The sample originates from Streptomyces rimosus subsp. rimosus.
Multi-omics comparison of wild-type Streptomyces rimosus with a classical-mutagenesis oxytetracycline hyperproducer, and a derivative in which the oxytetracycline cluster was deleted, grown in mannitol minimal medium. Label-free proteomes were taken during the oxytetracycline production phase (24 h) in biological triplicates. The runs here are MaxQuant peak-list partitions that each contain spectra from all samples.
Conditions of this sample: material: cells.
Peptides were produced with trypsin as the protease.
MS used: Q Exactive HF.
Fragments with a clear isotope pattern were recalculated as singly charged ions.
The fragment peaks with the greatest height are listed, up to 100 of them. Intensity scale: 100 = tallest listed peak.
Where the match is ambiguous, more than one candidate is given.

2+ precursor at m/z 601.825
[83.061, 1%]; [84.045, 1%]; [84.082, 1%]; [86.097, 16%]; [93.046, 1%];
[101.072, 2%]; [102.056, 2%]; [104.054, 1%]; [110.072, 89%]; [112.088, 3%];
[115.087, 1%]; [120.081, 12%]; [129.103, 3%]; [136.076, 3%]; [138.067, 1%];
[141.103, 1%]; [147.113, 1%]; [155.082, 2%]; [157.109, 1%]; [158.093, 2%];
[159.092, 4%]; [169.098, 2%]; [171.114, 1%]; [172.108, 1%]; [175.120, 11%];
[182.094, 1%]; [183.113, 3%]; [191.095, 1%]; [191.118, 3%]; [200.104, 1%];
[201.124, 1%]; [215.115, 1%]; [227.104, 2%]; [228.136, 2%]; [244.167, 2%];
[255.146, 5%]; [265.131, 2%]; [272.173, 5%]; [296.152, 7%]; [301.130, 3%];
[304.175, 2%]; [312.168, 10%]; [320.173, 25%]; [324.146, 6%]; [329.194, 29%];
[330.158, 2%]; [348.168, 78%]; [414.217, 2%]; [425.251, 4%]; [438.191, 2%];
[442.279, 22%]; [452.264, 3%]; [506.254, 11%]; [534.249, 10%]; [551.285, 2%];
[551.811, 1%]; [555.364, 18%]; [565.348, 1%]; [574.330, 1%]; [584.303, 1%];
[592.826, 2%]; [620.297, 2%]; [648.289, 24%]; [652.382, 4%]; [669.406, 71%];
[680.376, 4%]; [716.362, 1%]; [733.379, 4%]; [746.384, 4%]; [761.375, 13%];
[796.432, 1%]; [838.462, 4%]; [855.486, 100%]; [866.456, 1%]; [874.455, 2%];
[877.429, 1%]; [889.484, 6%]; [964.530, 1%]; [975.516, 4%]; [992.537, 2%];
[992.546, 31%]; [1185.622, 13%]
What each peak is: 175.120 [y1+ +R], 272.173 [y2+ +P], 329.194 [y3+ +G], 442.279 [y4+ +I], 555.364 [y5+ +I], 669.406 [y6+ +N], 855.486 [y7+ +W], 992.546 [y8+ +H], 348.168 [b3+ +(-17.03)-QVH], 534.249 [b4+ +W], 648.289 [b5+ +N], 761.375 [b6+ +I], 874.455 [b7+ +I], 157.109 [y1-H2O+], 158.093 [y1-NH3+], 255.146 [y2-NH3+], 312.168 [y3-NH3+], 425.251 [y4-NH3+], 652.382 [y6-NH3+], 838.462 [y7-NH3+], 975.516 [y8-NH3+], 330.158 [b3-H2O+], 506.254 [b9-NH3++], 84.045 [a1+], 183.113 [a2+], 320.173 [a3+], 620.297 [a5+], 733.379 [a6+], 592.826 [p-H2O++], 155.082 [int(GP)], 171.114 [int(IG)], 228.136 [int(NI)], 296.152 [int(HW-CO)], 301.130 [int(WN)], 324.146 [int(HW)], 414.217 [int(WNI)], 438.191 [int(HWN)], 86.097 [Imm-L/I], 101.072 [Imm-Q], 110.072 [Imm-H], 112.088 [Imm-R-NH3], 159.092 [Imm-W]
Best match: (-17.03)-QVHWNIIGPR (0.99)
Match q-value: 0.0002
Taxon: Streptomyces rimosus